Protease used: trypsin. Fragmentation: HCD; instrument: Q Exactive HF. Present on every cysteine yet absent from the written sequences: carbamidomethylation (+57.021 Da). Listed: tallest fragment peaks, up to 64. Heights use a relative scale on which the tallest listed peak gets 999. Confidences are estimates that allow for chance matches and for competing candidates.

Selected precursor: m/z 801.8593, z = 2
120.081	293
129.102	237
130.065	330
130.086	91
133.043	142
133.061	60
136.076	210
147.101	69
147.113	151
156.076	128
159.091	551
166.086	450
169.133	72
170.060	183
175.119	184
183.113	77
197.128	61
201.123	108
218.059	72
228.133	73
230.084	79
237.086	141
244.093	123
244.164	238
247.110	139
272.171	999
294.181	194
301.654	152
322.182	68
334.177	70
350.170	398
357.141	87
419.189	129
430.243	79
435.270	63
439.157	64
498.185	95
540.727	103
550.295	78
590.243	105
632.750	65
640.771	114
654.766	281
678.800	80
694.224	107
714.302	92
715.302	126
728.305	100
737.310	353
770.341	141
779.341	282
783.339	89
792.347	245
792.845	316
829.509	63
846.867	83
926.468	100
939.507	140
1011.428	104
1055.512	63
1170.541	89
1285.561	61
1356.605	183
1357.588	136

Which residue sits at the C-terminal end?
The residue is arginine (R).

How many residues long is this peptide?
The peptide is 13 residues long.

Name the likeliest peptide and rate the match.
VM[Oxidation]ADDEFTQDLFR
ID confidence: 99%

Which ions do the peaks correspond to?
120.081: immonium F | 175.119: y1 | 183.113: b2-CH4SO | 247.110: b2 | 322.182: y2 | 435.270: y3 | 550.295: y4 | 678.800: y11(2+) | 792.845: prec-H2O(2+) | 926.468: y7 | 1055.512: y8 | 1170.541: y9 | 1285.561: y10 | 1356.605: y11

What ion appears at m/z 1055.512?
What appears at m/z 1055.512 is y8, namely the last 8 residues (EFTQDLFR), charge 1+.